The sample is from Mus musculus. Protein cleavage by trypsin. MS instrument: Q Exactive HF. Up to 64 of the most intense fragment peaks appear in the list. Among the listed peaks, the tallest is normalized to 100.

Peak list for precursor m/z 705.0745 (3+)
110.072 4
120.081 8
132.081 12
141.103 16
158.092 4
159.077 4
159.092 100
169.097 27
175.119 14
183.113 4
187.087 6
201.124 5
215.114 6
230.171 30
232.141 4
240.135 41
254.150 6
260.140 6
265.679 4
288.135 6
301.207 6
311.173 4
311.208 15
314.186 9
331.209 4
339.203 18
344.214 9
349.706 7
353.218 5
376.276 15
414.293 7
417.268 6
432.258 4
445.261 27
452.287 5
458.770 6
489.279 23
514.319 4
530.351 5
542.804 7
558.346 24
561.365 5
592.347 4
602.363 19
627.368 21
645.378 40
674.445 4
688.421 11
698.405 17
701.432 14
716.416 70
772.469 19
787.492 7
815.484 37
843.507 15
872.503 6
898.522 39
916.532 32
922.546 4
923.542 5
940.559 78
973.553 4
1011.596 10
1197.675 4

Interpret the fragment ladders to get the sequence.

Since the precursor at m/z 705.0745 has charge 3+, its neutral mass is 2112.202 Da.

Starting from water plus a proton (19.018), the y series reads from the C-terminus:
y1 175.119: +156.101 = R
y2 232.141: +57.022 = G
y3 331.209: +99.068 = V
y4 432.258: +101.049 = T
y5 489.279: +57.021 = G
y6 602.363: +113.084 = L/I
y7 701.432: +99.069 = V
y8 772.469: +71.037 = A
y9 843.507: +71.038 = A
y10 940.559: +97.052 = P
y11 1011.596: +71.037 = A
y12 1197.675: +186.079 = W
From: last y ion; to: whole peptide (MH+); difference: 915.53 = a gap (residues unknown)

b series (read from the N-terminus; start 1.007, a proton):
b1 344.214: +343.207 = N with the terminal +229.16
b2 445.261: +101.047 = T
b3 558.346: +113.085 = L/I
b4 645.378: +87.032 = S
b5 716.416: +71.038 = A
b6 815.484: +99.068 = V
b7 916.532: +101.048 = T

Assigned peptide (tmt)-NTISAVTWAPAAVLGTVGR, theoretical mass 2112.189 Da. Caveat: nothing in these steps tells L from I.

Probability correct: 99%
Marked peaks:
y1+ 175.119
y2+ 232.141
y3+ 331.209
y4+ 432.258
y5+ 489.279
y6+ 602.363
y7+ 701.432
y8+ 772.469
y9+ 843.507
y10+ 940.559
y11+ 1011.596
y12+ 1197.675
b1+ 344.214
b2+ 445.261
b3+ 558.346
b4+ 645.378
b5+ 716.416
b6+ 815.484
b7+ 916.532
y1-NH3+ 158.092
y2-NH3+ 215.114
y3-NH3+ 314.186
y10-H2O+ 922.546
b4-H2O+ 627.368
b5-H2O+ 698.405
b7-H2O+ 898.522
a2+ 417.268
a3+ 530.351
a5+ 688.421
a6+ 787.492
internal-AP-CO 141.103
internal-SA 159.077
internal-AP 169.097
internal-IS-H2O 183.113
internal-IS 201.124
internal-APA 240.135
internal-TW-CO 260.140
internal-TW 288.135
internal-APAA 311.173
internal-PAAV 339.203
internal-PAAVL 452.287
W immonium 159.092
tag ion 230.171
y10-H2O+ M+1 923.542